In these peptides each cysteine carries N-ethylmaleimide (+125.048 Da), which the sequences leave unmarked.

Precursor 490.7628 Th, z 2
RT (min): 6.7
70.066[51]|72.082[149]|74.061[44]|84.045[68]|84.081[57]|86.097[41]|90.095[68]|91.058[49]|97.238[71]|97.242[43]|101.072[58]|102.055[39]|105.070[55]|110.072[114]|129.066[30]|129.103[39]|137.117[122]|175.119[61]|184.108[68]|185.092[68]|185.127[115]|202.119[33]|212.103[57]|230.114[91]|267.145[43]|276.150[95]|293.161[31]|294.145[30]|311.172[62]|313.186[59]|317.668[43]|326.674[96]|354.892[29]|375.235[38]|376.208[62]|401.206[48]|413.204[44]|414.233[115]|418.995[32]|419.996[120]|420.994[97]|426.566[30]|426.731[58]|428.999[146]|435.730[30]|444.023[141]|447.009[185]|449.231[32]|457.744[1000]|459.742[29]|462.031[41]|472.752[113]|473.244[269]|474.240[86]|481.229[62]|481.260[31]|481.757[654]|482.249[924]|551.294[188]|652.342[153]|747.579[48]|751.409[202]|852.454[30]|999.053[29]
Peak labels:
185.127: y1+
313.186: y2+
414.233: y3+
551.294: y4+
276.150: y4++
652.342: y5+
326.674: y5++
751.409: y6+
376.208: y6++
852.454: y7+
426.731: y7++
230.114: b2+
267.145: y4-H2O++
317.668: y5-H2O++
212.103: b2-H2O+
311.172: b3-H2O+
413.204: b4-NH3+
101.072: a1+
202.119: a2+
481.757: p-H2O++
482.249: p-NH3++
72.082: imm. V
74.061: imm. T
84.045: imm. Q-NH3
110.072: imm. H
Best hit: QTVTHTQR[Label:13C(6)15N(4)] (confident)
PTMs: a heavy SILAC label on R8; Elemental formula: C33[13C]6H67N11[15N]4O14; Precursor mass error: +3.7 ppm; Bond coverage: 7 of 7; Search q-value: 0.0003; Protein: DREAM (Strica, Q7KHK9); Position in protein: 62-69; Observed mass: 979.511 Da

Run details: In terms of species, the sample is from Drosophila melanogaster. The sample: strain: S2R+; material: cells; silac mix: Hakai knockdown (heavy) vs lacZ control knockdown (light), forward. The protein sample was treated with trypsin for digestion. Run on Q Exactive Plus, fragmented with HCD.